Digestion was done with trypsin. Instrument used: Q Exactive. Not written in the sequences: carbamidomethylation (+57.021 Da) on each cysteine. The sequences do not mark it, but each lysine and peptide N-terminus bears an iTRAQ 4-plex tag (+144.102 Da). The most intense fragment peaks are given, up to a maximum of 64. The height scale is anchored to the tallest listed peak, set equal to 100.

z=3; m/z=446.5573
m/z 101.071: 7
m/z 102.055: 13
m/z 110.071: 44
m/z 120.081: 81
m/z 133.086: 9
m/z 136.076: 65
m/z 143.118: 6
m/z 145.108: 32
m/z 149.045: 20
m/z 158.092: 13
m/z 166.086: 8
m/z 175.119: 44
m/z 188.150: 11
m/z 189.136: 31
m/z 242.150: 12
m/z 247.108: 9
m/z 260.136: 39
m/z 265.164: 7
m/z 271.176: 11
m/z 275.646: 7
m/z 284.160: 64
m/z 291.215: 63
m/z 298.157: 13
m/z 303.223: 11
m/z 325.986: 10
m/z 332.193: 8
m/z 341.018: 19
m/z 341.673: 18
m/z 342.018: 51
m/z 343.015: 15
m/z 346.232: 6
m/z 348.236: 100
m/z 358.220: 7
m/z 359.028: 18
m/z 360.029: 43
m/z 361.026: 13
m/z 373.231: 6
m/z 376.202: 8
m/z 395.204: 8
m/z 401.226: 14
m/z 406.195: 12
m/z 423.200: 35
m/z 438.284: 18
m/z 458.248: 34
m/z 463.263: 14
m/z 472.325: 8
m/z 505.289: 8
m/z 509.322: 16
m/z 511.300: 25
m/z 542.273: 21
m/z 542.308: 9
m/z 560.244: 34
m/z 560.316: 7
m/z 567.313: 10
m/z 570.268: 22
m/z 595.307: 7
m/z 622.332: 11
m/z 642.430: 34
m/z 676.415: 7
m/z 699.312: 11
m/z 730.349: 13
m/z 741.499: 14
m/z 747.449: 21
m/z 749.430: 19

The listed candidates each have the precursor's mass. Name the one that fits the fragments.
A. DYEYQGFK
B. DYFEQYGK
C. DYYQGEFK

B, DYFEQYGK. A count of matched b and y ions gives 4 for A, 7 for B and 4 for C.

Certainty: confident, 99%
Peak assignments: 101.071: Q immonium, 102.055: E immonium, 120.081: F immonium, 136.076: Y immonium, 145.108: tag ion, 260.136: b1, 291.215: y1, 348.236: y2, 395.204: a2, 423.200: b2, 511.300: y3, 542.273: a3, 570.268: b3, 622.332: y4-NH3, 699.312: b4